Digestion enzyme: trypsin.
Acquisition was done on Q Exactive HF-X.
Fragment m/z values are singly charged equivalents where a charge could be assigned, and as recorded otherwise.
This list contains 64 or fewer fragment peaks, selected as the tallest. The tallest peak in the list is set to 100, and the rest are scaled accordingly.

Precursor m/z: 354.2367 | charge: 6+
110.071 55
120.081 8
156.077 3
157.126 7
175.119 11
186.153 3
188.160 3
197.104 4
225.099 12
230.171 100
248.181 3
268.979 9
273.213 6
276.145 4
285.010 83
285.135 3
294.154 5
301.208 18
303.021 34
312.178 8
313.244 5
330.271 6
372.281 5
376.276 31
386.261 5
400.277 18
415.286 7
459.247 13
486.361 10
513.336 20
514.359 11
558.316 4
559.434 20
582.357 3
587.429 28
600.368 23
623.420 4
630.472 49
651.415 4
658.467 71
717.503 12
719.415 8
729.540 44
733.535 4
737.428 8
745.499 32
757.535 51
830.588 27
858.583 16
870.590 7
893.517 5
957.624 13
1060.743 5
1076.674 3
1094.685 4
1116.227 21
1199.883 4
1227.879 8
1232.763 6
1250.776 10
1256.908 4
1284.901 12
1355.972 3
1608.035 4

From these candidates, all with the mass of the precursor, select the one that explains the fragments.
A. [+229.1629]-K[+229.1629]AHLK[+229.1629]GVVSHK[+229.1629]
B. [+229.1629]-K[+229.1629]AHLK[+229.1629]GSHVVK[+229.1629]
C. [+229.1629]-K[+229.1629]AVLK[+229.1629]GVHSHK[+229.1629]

C

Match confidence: 0.99
Fragment annotation: 110.071 (H immonium) | 197.104 (internal HS-CO) | 225.099 (internal HS) | 230.171 (tag ion) | 376.276 (y1) | 415.286 (internal K[+229.1629]G) | 513.336 (y2) | 514.359 (internal K[+229.1629]GV) | 559.434 (a1) | 582.357 (y3-H2O) | 587.429 (b1) | 600.368 (y3) | 630.472 (a2) | 651.415 (internal K[+229.1629]GVH) | 658.467 (b2) | 719.415 (y4-H2O) | 729.540 (a3) | 737.428 (y4) | 757.535 (b3) | 893.517 (y6) | 1199.883 (a5) | 1227.879 (b5) | 1232.763 (y7-H2O) | 1250.776 (y7) | 1256.908 (a6) | 1284.901 (b6)